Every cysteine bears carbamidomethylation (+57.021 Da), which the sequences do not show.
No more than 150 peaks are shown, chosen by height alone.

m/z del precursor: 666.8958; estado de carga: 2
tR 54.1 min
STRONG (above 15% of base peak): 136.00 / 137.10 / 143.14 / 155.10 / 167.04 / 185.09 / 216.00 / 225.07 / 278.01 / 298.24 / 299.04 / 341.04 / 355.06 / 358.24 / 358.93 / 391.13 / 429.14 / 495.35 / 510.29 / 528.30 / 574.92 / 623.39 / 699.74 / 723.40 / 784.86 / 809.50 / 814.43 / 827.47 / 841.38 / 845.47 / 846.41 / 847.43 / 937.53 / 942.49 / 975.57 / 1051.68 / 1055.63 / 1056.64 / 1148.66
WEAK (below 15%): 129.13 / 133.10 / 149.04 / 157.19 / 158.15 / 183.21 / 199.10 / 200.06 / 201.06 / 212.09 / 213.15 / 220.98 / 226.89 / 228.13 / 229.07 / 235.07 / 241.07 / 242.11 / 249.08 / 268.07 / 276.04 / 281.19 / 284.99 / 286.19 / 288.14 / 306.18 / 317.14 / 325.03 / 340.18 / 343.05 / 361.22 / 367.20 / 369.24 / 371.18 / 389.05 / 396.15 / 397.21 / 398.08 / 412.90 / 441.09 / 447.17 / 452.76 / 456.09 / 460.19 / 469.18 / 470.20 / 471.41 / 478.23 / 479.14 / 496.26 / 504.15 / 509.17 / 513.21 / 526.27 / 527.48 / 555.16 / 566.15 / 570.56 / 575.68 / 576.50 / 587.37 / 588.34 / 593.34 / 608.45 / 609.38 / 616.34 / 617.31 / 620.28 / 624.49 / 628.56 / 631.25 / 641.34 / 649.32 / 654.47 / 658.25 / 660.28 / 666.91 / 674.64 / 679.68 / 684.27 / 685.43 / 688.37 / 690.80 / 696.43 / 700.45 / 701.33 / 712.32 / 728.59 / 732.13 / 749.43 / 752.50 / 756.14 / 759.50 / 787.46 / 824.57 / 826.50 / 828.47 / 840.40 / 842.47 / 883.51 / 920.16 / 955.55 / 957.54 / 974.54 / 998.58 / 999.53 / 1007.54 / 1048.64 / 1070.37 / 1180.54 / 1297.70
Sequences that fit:
#1 AIPNQGEILVIR(+10.01): 0.90
PTMs: a heavy SILAC label on R12
Elemental formula: C53[13C]6H103N13[15N]4O17
Precursor mass error: -2.3 ppm
Explained intensity: 14%
Order not shown by the fragments: A1-I2, I11-R12
Interpreted peaks: [(298.24, "y_2"), (397.21, "y_3"), (510.29, "y_4"), (623.39, "y_5"), (752.50, "y_6"), (809.50, "y_7"), (937.53, "y_8"), (1051.68, "y_9"), (574.92, "y_10++"), (396.15, "b_4"), (281.19, "y_2-NH3"), (157.19, "a_2"), (167.04, "b_2-H2O or y_1-H2O"), (185.09, "y_1 or b_2"), (1148.66, "y_10 or b_11")]

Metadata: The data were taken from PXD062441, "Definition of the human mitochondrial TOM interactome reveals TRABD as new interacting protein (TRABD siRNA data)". The specimen is from Homo sapiens. Sample details: strain: HEK293 Flp-In T-REx; material: whole cell lysate; medium: SILAC DMEM high glucose with 10% dialyzed FBS; time: 72 h after siRNA transfection; silac mix: TRABD siRNA versus non-targeting siRNA. Proteolysis: trypsin. Recorded with HCD fragmentation (instrument: Orbitrap Ascend). Fragment tolerance: 0.5 m/z.